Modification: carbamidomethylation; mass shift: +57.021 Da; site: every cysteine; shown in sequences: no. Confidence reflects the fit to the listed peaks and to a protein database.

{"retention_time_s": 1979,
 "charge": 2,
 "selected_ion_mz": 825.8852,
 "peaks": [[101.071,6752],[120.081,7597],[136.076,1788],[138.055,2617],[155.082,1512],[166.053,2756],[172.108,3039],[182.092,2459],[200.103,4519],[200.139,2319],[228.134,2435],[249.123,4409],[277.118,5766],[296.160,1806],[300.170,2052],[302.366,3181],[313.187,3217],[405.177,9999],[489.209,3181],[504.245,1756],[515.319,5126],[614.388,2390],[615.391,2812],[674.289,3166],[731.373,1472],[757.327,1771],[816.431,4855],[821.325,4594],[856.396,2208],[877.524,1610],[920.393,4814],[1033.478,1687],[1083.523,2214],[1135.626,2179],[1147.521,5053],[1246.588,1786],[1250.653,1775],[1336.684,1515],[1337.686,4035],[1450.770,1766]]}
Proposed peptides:
1. FEQVNLVM(ox)GQHADF (firm)
Mods: oxidation on M8; Molecular formula: C73H107N19O23S; Precursor error: +3.1 ppm; Intensity explained: 56%; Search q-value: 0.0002; Precursor neutral mass: 1649.756 Da; Order taken from the database: F1-E2, G9-Q10, H11-F14
Peak annotations: 101.071 [Q immonium], 120.081 [F immonium], 200.139 [int. QV-CO], 228.134 [int. QV], 249.123 [a2], 277.118 [b2], 405.177 [b3], 489.209 [y4], 504.245 [b4], 674.289 [y6], 731.373 [b6], 757.327 [y7-CH4SO], 821.325 [y7], 856.396 [y8-CH4SO], 920.393 [y8], 1033.478 [y9], 1083.523 [y10-CH4SO], 1147.521 [y10], 1246.588 [y11]

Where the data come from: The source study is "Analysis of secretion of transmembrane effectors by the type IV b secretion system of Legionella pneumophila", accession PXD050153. Taxonomy: Legionella pneumophila. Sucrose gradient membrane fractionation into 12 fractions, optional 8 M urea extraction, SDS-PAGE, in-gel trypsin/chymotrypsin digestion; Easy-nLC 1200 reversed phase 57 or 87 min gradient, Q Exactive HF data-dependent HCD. The protease used was trypsin. These are HCD spectra.